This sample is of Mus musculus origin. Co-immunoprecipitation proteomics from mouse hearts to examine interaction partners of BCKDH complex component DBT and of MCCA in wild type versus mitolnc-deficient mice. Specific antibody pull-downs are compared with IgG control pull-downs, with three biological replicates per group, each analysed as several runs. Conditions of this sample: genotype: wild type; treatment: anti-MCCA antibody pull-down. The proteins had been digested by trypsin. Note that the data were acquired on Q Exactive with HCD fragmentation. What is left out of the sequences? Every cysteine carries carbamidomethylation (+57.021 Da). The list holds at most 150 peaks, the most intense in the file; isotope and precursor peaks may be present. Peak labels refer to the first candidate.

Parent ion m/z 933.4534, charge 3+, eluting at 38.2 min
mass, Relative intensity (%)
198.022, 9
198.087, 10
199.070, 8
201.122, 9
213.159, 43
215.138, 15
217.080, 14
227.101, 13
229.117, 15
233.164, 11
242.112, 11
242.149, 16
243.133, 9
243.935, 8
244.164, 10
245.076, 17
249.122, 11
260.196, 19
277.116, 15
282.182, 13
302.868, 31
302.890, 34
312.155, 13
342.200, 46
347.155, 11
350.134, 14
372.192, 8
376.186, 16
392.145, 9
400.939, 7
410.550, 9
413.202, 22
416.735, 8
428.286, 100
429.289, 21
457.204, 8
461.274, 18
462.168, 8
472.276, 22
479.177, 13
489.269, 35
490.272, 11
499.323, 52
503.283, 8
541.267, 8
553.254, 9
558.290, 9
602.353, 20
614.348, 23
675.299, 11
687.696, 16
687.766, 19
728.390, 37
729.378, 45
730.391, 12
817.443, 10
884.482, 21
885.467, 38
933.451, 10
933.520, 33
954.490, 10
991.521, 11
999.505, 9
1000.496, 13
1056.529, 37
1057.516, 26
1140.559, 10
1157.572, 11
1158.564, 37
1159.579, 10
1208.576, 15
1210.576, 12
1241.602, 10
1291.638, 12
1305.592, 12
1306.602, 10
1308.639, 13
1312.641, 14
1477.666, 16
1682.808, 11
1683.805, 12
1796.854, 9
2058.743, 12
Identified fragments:
428.286 y4+
499.323 y5+
342.200 b3+
729.378 y7+
213.159 b2+
885.467 y9+
1158.564 y12+
489.269 b4+
1057.516 y11+
614.348 y6+
429.289 y4+ isotope
602.353 b5+
260.196 y2+
461.274 a4+
245.076 internal DE
376.186 internal VEF
242.149 internal LQ
1477.666 y15+
1208.576 b10+
215.138 internal IT
229.117 internal VE
277.116 internal EF
1312.641 y14-CH4SO+
217.080 internal DE-CO
350.134 internal SFD
282.182 internal PAL
1000.496 y10+
479.177 internal SFDE
1305.592 y13+
249.122 internal EF-CO
490.272 b4+ isotope
817.443 b7+
933.451 precursor+++
1140.559 y12-H2O+
1306.602 y13+ isotope
1241.602 y13-CH4SO+
392.145 internal FDE
243.133 internal EI
201.122 internal VE-CO
Match: IVEFLQSFDEITAM(ox)TGDGVN(deam)DAPALK 0.85
PTMs: oxidation on M14 and deamidation on N20
Calculated monoisotopic mass: 2797.3368 Da
Bond coverage: 17 of 25
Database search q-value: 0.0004
Protein: Sarcoplasmic/endoplasmic reticulum calcium ATPase 2 (Atp2a2, O55143)
Location: 686-711
Species: Mus musculus
Measured neutral mass: 2797.338 Da